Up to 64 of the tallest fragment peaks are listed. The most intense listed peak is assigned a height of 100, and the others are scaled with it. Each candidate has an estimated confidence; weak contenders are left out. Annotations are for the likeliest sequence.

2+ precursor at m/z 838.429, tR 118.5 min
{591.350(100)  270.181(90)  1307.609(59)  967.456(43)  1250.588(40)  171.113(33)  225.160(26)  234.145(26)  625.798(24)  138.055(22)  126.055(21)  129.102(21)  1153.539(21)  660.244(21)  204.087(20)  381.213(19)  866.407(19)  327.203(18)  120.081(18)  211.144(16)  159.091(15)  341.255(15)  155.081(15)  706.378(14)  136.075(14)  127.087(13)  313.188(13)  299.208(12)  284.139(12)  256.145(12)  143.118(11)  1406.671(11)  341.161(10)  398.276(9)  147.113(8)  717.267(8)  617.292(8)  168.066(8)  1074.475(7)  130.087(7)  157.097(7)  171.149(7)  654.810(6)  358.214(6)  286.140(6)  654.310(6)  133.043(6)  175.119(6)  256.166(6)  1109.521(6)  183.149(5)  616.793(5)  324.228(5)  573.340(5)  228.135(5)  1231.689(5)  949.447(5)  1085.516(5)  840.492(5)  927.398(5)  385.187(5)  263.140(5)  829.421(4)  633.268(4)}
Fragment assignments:
- 147.113: y1+ +K
- 234.145: y2+ +S
- 381.213: y3+ +F
- 591.350: y5+ +PL
- 706.378: y6+ +D
- 866.407: y7+ +C[+57.0215]
- 967.456: y8+ +T
- 1153.539: y9+ +W
- 1250.588: y10+ +P
- 625.798: y10++
- 1307.609: y11+ +G
- 654.310: y11++
- 1406.671: y12+ +V
- 171.113: b2+ +IG
- 270.181: b3+ +V
- 1085.516: b10+
- 129.102: y1-H2O+
- 130.087: y1-NH3+
- 573.340: y5-H2O+
- 949.447: y8-H2O+
- 616.793: y10-H2O++
- 143.118: a2+
- 829.421: p-H2O++
- 127.087: int(GP-CO)
- 155.081: int(GP)
- 157.097: int(GV)
- 183.149: int(PL-CO)
- 211.144: int(PL)
- 256.145: int(PW-CO)
- 256.166: int(GVV)
- 284.139: int(PW)
- 313.188: int(GVVG)
- 341.161: int(GPW)
- 358.214: int(PLF)
- 385.187: int(PWT)
- 660.244: int(PWTC[+57.0215]D)
- 120.081: imm. F
- 133.043: imm. C(cam)
- 159.091: imm. W
- 617.292: y10-H2O++ 13C
- 654.810: y11++ 13C
Plausible peptides:
1. IGVVGPWTC[+57.0215]DPLFSK (secure)
Theoretical neutral mass: 1674.8440 Da | Intensity explained: 76% | Cleavages seen: 12 of 14 | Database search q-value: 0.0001 | Observed mass: 1674.843 Da

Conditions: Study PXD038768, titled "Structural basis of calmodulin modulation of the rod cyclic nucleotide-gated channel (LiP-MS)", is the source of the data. The sample under study is from Bos taurus. Sample details: material: rod outer segment membranes. Digest: trypsin. The spectra come from Orbitrap Exploris 480, and fragmentation was by HCD.